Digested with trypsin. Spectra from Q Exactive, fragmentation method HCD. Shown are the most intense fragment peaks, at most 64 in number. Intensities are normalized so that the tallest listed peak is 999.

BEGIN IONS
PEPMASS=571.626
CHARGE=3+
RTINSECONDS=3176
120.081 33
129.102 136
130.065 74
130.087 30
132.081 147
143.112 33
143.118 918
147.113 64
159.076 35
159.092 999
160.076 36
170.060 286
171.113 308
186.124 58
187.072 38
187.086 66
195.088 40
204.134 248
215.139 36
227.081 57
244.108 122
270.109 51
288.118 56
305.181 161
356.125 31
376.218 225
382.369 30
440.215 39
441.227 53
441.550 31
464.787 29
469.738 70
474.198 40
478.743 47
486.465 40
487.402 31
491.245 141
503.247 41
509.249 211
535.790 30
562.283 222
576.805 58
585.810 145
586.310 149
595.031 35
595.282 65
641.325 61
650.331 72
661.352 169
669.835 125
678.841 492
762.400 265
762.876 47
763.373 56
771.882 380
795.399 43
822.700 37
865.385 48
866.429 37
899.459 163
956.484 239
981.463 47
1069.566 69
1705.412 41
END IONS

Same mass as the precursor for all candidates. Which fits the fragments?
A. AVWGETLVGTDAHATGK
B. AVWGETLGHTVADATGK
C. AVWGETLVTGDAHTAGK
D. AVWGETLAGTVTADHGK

B - AVWGETLGHTVADATGK.

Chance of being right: 0.99
Peak identities:
159.092 immonium W
143.118 a2+
678.841 y14++
771.882 y15++
171.113 b2+
762.400 y8+
204.134 y2+
956.484 y10+
376.218 y4+
562.283 y6+
661.352 y7+
899.459 y9+
305.181 y3+
586.310 y12++ M+1
585.810 y12++
491.245 y5+
129.102 y1-H2O+
669.835 y14-H2O++
244.108 int. WG
650.331 y13++
469.738 y10-H2O++
1069.566 y11+
147.113 y1+
641.325 y13-H2O++
576.805 y12-H2O++
186.124 y2-H2O+
763.373 y15-NH3++
288.118 int. GET
441.227 y9-H2O++
270.109 int. GET-H2O
478.743 y10++
762.876 y15-H2O++
195.088 int. GH
474.198 int. WGET
187.072 int. GE
215.139 int. TL
159.076 int. TG
130.087 y1-NH3+